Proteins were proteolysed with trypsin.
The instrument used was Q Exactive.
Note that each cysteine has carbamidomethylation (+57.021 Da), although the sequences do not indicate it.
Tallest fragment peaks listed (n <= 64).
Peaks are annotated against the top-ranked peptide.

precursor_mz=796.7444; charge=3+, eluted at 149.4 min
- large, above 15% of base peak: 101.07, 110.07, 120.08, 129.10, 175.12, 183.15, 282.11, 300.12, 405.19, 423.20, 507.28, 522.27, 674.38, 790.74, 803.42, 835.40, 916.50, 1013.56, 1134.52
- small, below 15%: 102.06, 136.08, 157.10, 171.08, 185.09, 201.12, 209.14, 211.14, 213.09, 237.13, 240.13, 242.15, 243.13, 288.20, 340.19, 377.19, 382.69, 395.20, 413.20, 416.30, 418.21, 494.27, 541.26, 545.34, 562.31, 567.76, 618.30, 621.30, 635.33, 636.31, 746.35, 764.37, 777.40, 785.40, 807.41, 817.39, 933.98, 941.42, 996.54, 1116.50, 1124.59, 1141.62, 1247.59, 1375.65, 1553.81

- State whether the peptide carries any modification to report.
  Negative.

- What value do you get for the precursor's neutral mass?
  The value is 2387.211 Da, the product of (m/z − 1.00728) and 3.

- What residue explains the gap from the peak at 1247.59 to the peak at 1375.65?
  Gap 128.06: glutamine (Q), residue mass 128.06.

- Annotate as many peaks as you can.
  175.12,y1
288.20,y2
416.30,y3
545.34,y4
674.38,y5
803.42,y6
916.50,y7
1013.56,y8
507.28,y8++
1141.62,y9
1553.81,y13
777.40,y13++
933.98,y16++
423.20,b4
522.27,b5
636.31,b6
764.37,b7
382.69,b7++
835.40,b8
418.21,b8++
1134.52,b11
567.76,b11++
1247.59,b12
1375.65,b13
996.54,y8-NH3
1124.59,y9-NH3
562.31,y9-H2O++
405.19,b4-H2O
618.30,b6-H2O
746.35,b7-H2O
817.39,b8-H2O
1116.50,b11-H2O
102.06,a1
395.20,a4
494.27,a5
807.41,a8
790.74,precursor-H2O+++
129.10,internal-GV-CO
157.10,internal-GV
183.15,internal-PL-CO
185.09,internal-PS
209.14,internal-VH-CO
211.14,internal-PL
237.13,internal-VH
242.15,internal-LQ
243.13,internal-LE
282.11,internal-PSD-H2O
300.12,internal-PSD
340.19,internal-PLE
413.20,internal-PSDL
541.26,internal-PSDLQ
101.07,immonium Q
110.07,immonium H

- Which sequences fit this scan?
  EGVHVNQAPSDLQPLEEEKIR
Estimated confidence: very high, 99%

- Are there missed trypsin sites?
  n = 1; after K19.

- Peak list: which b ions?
  b4, b5, b6, b7, b8, b11, b12 and b13.